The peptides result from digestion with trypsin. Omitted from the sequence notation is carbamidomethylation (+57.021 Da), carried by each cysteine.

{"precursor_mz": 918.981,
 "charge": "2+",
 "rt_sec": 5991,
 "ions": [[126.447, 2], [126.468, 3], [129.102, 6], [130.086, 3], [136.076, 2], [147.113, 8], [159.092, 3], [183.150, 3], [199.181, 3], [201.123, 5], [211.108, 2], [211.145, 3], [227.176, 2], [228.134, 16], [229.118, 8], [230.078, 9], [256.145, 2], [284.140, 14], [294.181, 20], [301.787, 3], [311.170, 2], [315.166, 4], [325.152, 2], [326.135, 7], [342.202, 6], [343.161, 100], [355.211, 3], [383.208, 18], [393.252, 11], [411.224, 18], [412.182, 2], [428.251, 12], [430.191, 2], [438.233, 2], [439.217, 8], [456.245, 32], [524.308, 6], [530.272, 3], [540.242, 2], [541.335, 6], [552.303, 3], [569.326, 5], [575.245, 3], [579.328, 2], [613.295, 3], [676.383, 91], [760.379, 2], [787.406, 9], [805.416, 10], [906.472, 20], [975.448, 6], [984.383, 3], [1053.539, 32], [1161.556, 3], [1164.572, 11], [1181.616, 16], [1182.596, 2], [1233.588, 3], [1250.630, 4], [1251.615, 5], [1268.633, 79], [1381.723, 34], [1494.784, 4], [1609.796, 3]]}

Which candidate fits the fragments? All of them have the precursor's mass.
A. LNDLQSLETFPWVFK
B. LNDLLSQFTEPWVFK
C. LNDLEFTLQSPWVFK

Result: B, LNDLLSQFTEPWVFK.

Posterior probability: 0.99
Fragment ions: 129.102 y1-H2O; 130.086 y1-NH3; 147.113 y1; 159.092 imm(W); 199.181 internal LL-CO; 201.123 internal LS; 211.108 b2-NH3; 227.176 internal LL; 228.134 b2; 229.118 internal DL; 230.078 internal ND; 256.145 internal PW-CO; 284.140 internal PW; 294.181 y2; 315.166 a3; 325.152 b3-H2O; 326.135 b3-NH3; 342.202 internal DLL; 343.161 b3; 383.208 internal PWV; 393.252 y3; 428.251 a4; 438.233 b4-H2O; 439.217 b4-NH3; 456.245 b4; 530.272 internal PWVF; 541.335 a5; 552.303 b5-NH3; 569.326 b5; 579.328 y4; 676.383 y5; 787.406 y6-H2O; 805.416 y6; 906.472 y7; 1053.539 y8; 1161.556 b10; 1164.572 y9-NH3; 1181.616 y9; 1250.630 y10-H2O; 1251.615 y10-NH3; 1268.633 y10; 1381.723 y11; 1494.784 y12; 1609.796 y13